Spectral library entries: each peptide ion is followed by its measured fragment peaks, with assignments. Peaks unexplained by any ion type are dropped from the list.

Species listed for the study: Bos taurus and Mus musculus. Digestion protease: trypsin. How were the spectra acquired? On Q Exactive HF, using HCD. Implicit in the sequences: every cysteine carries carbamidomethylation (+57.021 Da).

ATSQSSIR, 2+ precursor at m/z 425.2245
74.0605 | 32.4% <immonium T>,
86.0974 | 35.9% <immonium L/I>,
145.0975 | 73.8% <a2>,
155.0810 | 28.6% <b2-H2O>,
173.0922 | 72.0% <b2>,
175.1196 | 42.2% <y1>,
286.6600 | 32.3% <y5-H2O(2+)>,
375.2372 | 37.0% <y3>,
462.2673 | 100.0% <y4>,
590.3240 | 47.5% <y5>,
677.3552 | 59.1% <y6>
Confidence: firm

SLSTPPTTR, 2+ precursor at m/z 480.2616
70.0656 | 3.1% <immonium P>,
74.0605 | 5.6% <immonium T>,
86.0968 | 32.5% <immonium L/I>,
161.0922 | 4.6% <int(ST-CO)>,
171.0762 | 3.8% <int(ST-H2O)>,
173.1284 | 100.0% <a2>,
175.1193 | 5.2% <y1>,
189.0869 | 4.8% <int(ST)>,
201.1233 | 35.3% <b2>,
259.1401 | 2.9% <y2-NH3>,
270.1446 | 17.9% <b3-H2O>,
276.1664 | 60.4% <y2>,
288.1546 | 11.8% <b3>,
377.2168 | 1.8% <y3>,
672.3661 | 8.3% <y6>,
759.4004 | 26.8% <y7>
Confidence: good

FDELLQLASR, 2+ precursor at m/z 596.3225
86.0967 | 49.0% <immonium L/I>,
101.0711 | 7.6% <immonium Q>,
102.0552 | 20.2% <immonium E>,
120.0808 | 100.0% <immonium F>,
175.1190 | 28.4% <y1>,
215.1389 | 13.4% <int(EL-CO)>,
235.1082 | 40.3% <a2>,
242.1485 | 17.3% <int(LQ)>,
243.1334 | 10.5% <int(EL)>,
245.0757 | 9.1% <int(DE)>,
262.1508 | 14.4% <y2>,
263.1021 | 64.6% <b2>,
333.1875 | 12.7% <y3>,
358.1584 | 14.3% <int(DEL)>,
364.1512 | 8.1% <a3>,
392.1441 | 34.6% <b3>,
446.2702 | 24.8% <y4>,
505.2281 | 8.2% <b4>,
557.2996 | 8.9% <y5-NH3>,
574.3282 | 54.5% <y5>,
687.4125 | 70.3% <y6>,
800.4987 | 37.5% <y7>,
929.5438 | 24.8% <y8>,
1044.5562 | 11.0% <y9>
Confidence: firm

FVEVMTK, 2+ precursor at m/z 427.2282
72.0812 | 28.9% <immonium V>,
74.0606 | 3.8% <immonium T>,
84.0449 | 3.4% <immonium E-H2O>,
84.0813 | 10.5% <immonium K-NH3>,
102.0554 | 4.6% <immonium E>,
104.0532 | 5.1% <immonium M>,
120.0810 | 100.0% <immonium F>,
129.1026 | 14.6% <y1-H2O>,
130.0864 | 7.4% <y1-NH3>,
147.1129 | 14.7% <y1>,
201.1237 | 9.4% <int(VE-CO)>,
205.1004 | 2.9% <int(MT-CO)>,
219.1492 | 57.1% <a2>,
229.1183 | 15.7% <int(VE)>,
230.1504 | 6.8% <y2-H2O>,
233.0945 | 4.4% <int(MT)>,
247.1437 | 8.4% <b2>,
248.1609 | 24.3% <y2>,
328.1877 | 4.4% <int(VEV)>,
342.1503 | 2.7% <int(EVM-H2O)>,
360.1590 | 3.2% <int(EVM)>,
361.1903 | 2.3% <y3-H2O>,
376.1863 | 2.1% <b3>,
379.2010 | 15.0% <y3>,
478.2687 | 5.6% <y4>,
589.3020 | 4.6% <y5-H2O>,
607.3116 | 10.9% <y5>,
706.3825 | 2.4% <y6>
Confidence: firm